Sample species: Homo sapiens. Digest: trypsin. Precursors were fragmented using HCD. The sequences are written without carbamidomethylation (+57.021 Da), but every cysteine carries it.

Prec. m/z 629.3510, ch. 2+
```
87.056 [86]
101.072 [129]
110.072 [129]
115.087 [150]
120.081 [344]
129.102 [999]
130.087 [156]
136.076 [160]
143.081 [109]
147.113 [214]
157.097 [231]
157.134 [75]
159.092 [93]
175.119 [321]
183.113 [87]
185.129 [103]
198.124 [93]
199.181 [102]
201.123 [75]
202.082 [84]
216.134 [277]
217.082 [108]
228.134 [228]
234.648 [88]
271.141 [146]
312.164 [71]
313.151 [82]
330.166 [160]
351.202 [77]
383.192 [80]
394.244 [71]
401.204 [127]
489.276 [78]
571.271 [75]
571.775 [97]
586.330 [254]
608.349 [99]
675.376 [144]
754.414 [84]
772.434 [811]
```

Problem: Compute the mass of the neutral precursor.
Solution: Multiplying (m/z − 1.00728) by 2 gives a neutral mass of 1256.687 Da.

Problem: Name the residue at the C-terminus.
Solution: Lysine (K).

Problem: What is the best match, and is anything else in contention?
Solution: [Carbamyl]-LNSKPPNIGFK (confidence 0.99)

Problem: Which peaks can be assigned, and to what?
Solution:
129.102,a1
772.434,y7
120.081,Imm-F
216.134,internal SK
157.097,b1
228.134,internal NI
147.113,y1
130.087,y1-NH3
271.141,b2
675.376,y6
198.124,internal SK-H2O
87.056,Imm-N
202.082,internal NS
351.202,y3